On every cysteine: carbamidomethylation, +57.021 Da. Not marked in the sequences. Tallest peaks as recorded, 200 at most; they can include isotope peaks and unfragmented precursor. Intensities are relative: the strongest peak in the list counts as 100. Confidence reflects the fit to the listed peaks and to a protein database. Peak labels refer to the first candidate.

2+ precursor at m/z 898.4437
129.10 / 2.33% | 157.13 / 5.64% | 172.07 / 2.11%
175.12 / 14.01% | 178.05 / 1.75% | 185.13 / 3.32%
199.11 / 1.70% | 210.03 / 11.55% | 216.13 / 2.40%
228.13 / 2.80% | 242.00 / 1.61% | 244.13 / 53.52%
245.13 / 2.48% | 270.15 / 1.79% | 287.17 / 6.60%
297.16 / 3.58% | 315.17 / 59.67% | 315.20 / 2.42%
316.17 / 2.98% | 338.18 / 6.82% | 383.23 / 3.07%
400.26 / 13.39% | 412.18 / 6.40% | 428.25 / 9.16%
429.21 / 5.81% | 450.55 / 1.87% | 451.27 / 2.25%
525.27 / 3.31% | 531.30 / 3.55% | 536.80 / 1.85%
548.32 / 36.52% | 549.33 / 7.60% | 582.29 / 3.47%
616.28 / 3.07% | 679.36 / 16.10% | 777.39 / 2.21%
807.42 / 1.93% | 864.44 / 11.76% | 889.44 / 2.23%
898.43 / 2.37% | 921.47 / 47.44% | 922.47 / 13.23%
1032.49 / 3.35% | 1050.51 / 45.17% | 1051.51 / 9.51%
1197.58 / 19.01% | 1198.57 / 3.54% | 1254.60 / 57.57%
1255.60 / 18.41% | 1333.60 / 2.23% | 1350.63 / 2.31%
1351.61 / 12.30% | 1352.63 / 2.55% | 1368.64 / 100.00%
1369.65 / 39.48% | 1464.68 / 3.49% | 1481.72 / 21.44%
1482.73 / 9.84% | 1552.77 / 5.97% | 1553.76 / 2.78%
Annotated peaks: 1368.64 -> y12, 315.17 -> b4, 1254.60 -> y11, 244.13 -> b3, 921.47 -> y8, 1050.51 -> y9, 1369.65 -> y12 M+1, 548.32 -> y4, 1481.72 -> y13, 1197.58 -> y10, 1255.60 -> y11 M+1, 679.36 -> y5, 175.12 -> y1, 400.26 -> a5, 922.47 -> y8 M+1, 1351.61 -> y12-NH3, 864.44 -> y7, 1482.73 -> y13 M+1, 1051.51 -> y9 M+1, 428.25 -> b5, 549.33 -> y4 M+1, 338.18 -> y2, 287.17 -> a4, 1552.77 -> y14, 157.13 -> int. AI-CO, 297.16 -> b4-H2O, 531.30 -> y4-NH3, 1198.57 -> y10 M+1, 582.29 -> b7-NH3, 1032.49 -> y9-H2O, 185.13 -> int. AI, 525.27 -> b6-NH3, 316.17 -> b4 M+1, 228.13 -> int. IN, 1553.76 -> y14 M+1, 245.13 -> b3 M+1, 216.13 -> a3, 1350.63 -> y12-H2O, 451.27 -> y3, 889.44 -> precursor-H2O++, 172.07 -> int. NG, 807.42 -> y6
Peptide candidates:
* SGVAINGFEGGQMPLYR	90%
* SGVAINGFEGGQMPIYR	10%
Modifications: none | Molecular formula: C79H122N22O24S | Calculated monoisotopic mass: 1794.8723 Da | Error: +0.3 ppm | Explained intensity: 92% | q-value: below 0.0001 | Measured neutral mass: 1794.873 Da | Residues the ladder does not order: S1-V3

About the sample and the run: Protein cleavage by trypsin. Analysis was carried out on Q Exactive.